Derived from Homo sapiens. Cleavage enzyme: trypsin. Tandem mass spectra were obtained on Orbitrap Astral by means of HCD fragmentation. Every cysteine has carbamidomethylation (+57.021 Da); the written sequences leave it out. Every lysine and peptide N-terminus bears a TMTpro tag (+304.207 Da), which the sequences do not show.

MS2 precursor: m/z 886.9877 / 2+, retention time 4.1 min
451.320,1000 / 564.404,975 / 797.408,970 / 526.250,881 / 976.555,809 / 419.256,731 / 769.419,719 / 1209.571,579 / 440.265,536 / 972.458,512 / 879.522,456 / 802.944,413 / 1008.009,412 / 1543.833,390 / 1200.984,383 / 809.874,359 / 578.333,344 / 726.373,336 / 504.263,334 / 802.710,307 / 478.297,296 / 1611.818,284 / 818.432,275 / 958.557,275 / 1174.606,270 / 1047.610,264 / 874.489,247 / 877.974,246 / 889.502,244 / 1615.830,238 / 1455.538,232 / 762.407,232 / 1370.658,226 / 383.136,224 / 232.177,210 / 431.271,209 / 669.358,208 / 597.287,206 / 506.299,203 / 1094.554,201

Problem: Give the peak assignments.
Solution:
| m/z | ion |
|---|---|
| 451.32 | y1 |
| 564.40 | y2 |
| 879.52 | y5 |
| 440.27 | y5++ |
| 976.56 | y6 |
| 1047.61 | y7 |
| 419.26 | b1 |
| 506.30 | b2 |
| 669.36 | b3 |
| 726.37 | b4 |
| 797.41 | b5 |
| 1094.55 | b8 |
| 1209.57 | b9 |
| 958.56 | y6-H2O |
| 478.30 | a2 |
| 769.42 | a5 |
| 877.97 | precursor-H2O++ |
| 526.25 | internal-PAEDI |

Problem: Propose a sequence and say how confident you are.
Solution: NSYGAPAEDIK [99%]